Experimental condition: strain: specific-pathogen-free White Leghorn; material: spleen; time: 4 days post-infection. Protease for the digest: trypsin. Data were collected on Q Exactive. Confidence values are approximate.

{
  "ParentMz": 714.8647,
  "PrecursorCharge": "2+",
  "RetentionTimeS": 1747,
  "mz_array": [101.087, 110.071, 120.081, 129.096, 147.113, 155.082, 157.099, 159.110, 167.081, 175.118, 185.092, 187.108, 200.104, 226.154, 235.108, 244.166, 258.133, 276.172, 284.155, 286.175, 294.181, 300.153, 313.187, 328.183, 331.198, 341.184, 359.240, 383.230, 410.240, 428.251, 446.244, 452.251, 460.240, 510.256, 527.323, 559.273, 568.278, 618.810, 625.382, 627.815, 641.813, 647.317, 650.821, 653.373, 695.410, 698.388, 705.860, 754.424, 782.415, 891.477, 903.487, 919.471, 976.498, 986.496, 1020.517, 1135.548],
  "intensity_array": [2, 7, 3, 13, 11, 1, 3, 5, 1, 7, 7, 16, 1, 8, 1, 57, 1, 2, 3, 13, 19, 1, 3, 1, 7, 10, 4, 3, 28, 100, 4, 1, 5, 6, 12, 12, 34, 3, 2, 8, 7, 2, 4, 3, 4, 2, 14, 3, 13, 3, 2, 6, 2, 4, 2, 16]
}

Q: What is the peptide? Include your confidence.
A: GAASRPIEHTDFK
Confidence: firm

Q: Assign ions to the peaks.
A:
* 147.113 = y1 +K
* 294.181 = y2 +F
* 510.256 = y4 +TD
* 647.317 = y5 +H
* 986.496 = y8 +PIE
* 200.104 = b3 +GAA
* 653.373 = b7
* 782.415 = b8 +E
* 919.471 = b9 +H
* 460.240 = b9 2+
* 1020.517 = b10 +T
* 1135.548 = b11 +D
* 568.278 = b11 2+
* 641.813 = b12 2+ +F
* 276.172 = y2-H2O
* 559.273 = b11-H2O 2+
* 625.382 = a7
* 754.424 = a8
* 891.477 = a9
* 705.860 = p-H2O 2+
* 110.071 = imm H
* 120.081 = imm F

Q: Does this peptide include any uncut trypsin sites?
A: None.

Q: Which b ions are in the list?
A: b3, b7, b8, b9, b10, b11 and b12.

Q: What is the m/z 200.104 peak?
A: That peak, m/z 200.104, is b3: the first 3 residues (GAA), charge 1+.